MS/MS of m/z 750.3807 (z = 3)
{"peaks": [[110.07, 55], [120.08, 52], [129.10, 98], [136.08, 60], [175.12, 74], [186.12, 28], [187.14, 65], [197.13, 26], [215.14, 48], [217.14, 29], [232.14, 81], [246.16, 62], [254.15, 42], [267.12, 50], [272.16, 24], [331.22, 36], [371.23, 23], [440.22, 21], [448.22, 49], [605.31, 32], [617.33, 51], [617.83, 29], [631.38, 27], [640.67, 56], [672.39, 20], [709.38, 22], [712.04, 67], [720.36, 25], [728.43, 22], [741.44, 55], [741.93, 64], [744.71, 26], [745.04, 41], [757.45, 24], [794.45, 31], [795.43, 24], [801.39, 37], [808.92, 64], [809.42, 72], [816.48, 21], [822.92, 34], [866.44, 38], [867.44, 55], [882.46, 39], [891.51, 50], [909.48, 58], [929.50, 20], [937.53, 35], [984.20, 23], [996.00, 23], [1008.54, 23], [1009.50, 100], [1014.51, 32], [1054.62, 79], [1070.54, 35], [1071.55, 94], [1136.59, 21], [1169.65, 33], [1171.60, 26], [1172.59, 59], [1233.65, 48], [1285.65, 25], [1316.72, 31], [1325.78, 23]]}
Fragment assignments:
175.12  y1
232.14  y2
605.31  y5
808.92  y14++
882.46  y15++
640.67  y16+++
712.04  y18+++
801.39  b7
822.92  b14++
1009.50  b17++
744.71  parent-NH3+++
120.08  F immonium
136.08  Y immonium
745.04  parent-NH3+++ isotope
809.42  y14++ isotope
Possible peptides:
1. DVDRFPAPLQAYRDMLEGR, highly likely, 90%
PTMs: none | Molecular formula: C98H153N29O30S | Mass error: +6.4 ppm | Backbone bonds with an ion: 8 of 18 | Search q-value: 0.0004
Likely also present: ATVVLFEGVTPGAVDYSAVVQK/3 at m/z 750.74, with b3 272.16, b4 371.23, b6 631.38, y7 794.45, y8 909.48, y9 1008.54, y12 1233.65

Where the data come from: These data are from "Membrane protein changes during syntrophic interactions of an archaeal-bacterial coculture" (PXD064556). Organisms in this study: Nitratidesulfovibrio vulgaris str. Hildenborough and Methanococcus maripaludis S2. Sample details: material: whole cells; medium: CCMA medium, anaerobic, 37 °C; time: stationary phase. The digest was prepared with trypsin. The instrument in this experiment was Orbitrap Exploris 480; ions were fragmented by HCD.